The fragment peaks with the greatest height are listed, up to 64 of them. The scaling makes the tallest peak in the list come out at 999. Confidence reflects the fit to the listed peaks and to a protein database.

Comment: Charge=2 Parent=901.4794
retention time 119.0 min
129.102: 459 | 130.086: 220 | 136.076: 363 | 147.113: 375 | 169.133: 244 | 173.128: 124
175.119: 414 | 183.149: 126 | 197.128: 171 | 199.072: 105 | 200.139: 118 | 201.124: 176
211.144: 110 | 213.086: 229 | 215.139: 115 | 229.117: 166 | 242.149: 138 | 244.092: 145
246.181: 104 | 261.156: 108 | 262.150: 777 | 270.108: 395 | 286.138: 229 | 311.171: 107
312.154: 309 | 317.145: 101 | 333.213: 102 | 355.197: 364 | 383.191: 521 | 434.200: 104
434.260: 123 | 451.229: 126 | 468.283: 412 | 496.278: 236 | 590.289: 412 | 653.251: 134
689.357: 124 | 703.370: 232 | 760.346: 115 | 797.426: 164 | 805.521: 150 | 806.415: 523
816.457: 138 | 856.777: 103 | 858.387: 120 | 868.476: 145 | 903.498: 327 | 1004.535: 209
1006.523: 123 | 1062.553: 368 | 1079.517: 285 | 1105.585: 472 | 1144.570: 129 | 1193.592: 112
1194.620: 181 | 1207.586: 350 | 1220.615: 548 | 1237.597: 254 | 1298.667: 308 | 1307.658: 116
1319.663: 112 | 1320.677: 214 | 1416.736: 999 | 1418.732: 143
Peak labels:
147.113  y1
246.181  y2
333.213  y3
434.260  y4
868.476  y8
1062.553  y10
1193.592  y11
211.144  b2
383.191  b4
496.278  b5
797.426  b8
129.102  y1-H2O
130.086  y1-NH3
1237.597  b12-H2O
183.149  a2
355.197  a4
468.283  a5
270.108  PN(deam)G internal
286.138  N(deam)GL internal
136.076  imm(Y)
Top candidate: LPN(deam)GLIMGHAYSITSVK - 0.95
Elemental formula: C81H132N20O24S; Calculated monoisotopic mass: 1800.9444 Da; Precursor error: -0.1 ppm; Matched intensity: 33%; Bonds covered: 11 of 16; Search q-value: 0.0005; Observed mass: 1800.944 Da; Residues the ladder does not order: L1-P2, N3-G4, A10-I13

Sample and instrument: Species of origin: Schistosoma mansoni. Conditions of this sample: material: male head; time: adult, 45 days after mouse infection; sex: male. Digestion of the proteins employed trypsin.